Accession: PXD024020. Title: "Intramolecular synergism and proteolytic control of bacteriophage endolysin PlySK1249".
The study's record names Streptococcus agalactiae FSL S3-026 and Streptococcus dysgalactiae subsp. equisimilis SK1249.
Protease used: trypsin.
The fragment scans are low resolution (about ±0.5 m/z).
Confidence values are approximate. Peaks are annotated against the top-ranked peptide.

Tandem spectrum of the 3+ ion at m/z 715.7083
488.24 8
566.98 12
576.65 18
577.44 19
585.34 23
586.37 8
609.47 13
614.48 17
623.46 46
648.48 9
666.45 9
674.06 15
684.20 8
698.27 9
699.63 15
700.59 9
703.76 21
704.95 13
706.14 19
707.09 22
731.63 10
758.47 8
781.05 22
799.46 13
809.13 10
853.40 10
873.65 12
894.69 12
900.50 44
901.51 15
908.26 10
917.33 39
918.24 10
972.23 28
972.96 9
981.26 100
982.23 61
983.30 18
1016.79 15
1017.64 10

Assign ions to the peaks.
- 488.24: y4
- 585.34: y5 +P
- 799.46: y7 +DV
- 900.50: y8 +T
- 758.47: y13++
- 809.13: y14++ +T
- 873.65: y15++ +E
- 917.33: y16++ +S
- 981.26: y18++ +GA
- 1016.79: y19++ +A
- 566.98: b11++
- 623.46: b12++ +L
- 674.06: b13++ +T
- 731.63: b14++ +D
- 781.05: b15++ +V
- 666.45: y6-H2O
- 614.48: b12-H2O++
- 586.37: y5 M+1
- 901.51: y8 M+1

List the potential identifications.
  IAGASETYTHTLTDVPIDIK: very strong, 99%

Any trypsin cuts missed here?
Missed cleavages: none.

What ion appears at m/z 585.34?
Identity of m/z 585.34: y5 - the last 5 residues (PIDIK), charge 1+.

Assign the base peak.
The peak at m/z 981.26 comes from y18++, that is, the last 18 residues (GASETYTHTLTDVPIDIK), charge 2+.

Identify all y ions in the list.
y4, y5, y7, y8, y13, y14, y15, y16, y18 and y19.